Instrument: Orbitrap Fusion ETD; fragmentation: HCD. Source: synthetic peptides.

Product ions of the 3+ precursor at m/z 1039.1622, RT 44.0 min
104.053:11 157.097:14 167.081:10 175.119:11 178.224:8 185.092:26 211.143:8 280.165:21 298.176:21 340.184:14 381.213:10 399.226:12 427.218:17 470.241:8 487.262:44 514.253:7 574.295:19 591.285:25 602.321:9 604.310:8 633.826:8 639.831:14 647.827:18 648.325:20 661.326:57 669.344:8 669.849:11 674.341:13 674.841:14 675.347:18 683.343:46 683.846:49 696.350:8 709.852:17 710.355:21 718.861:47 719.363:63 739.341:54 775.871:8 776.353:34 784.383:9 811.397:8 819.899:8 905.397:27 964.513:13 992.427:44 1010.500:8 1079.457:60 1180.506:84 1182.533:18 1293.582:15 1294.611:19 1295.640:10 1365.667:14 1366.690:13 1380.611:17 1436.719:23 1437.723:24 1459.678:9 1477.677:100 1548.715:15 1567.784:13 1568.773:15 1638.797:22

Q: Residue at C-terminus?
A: Arginine, symbol R.

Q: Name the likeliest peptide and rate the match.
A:
1. SPLESLSLHGC(+57.02)LAAMAPSITSSEDSSPSQR	firm

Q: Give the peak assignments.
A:
175.119 → y1 +R
487.262 → y4 +PSQ
574.295 → y5 +S
661.326 → y6 +S
776.353 → y7 +D
905.397 → y8 +E
992.427 → y9 +S
1079.457 → y10 +S
1180.506 → y11 +T
1293.582 → y12 +I
1380.611 → y13 +S
1477.677 → y14 +P
739.341 → y14²⁺
1548.715 → y15 +A
185.092 → b2 +SP
298.176 → b3 +L
427.218 → b4 +E
514.253 → b5 +S
964.513 → b9
591.285 → b11²⁺ +GC(+57.02)
647.827 → b12²⁺ +L
683.343 → b13²⁺ +A
1436.719 → b14 +A
718.861 → b14²⁺
784.383 → b15²⁺ +M
1638.797 → b16 +A
819.899 → b16²⁺
1459.678 → y14-H2O
167.081 → b2-H2O
280.165 → b3-H2O
696.350 → b7-H2O
674.341 → b13-H2O²⁺
709.852 → b14-H2O²⁺
157.097 → a2
399.226 → a4
211.143 → internal PL
340.184 → internal PLE
104.053 → imm(M)
648.325 → b12²⁺ M+1
674.841 → b13-H2O²⁺ M+1
675.347 → b13-H2O²⁺ M+2
683.846 → b13²⁺ M+1
710.355 → b14-H2O²⁺ M+1
719.363 → b14²⁺ M+1
1437.723 → b14 M+1

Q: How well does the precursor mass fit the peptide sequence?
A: Error +1.6 ppm vs. calculated m/z 1039.1605.

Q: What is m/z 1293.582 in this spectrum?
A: m/z 1293.582 is due to y12, that is, the last 12 residues (ITSSEDSSPSQR), charge 1+.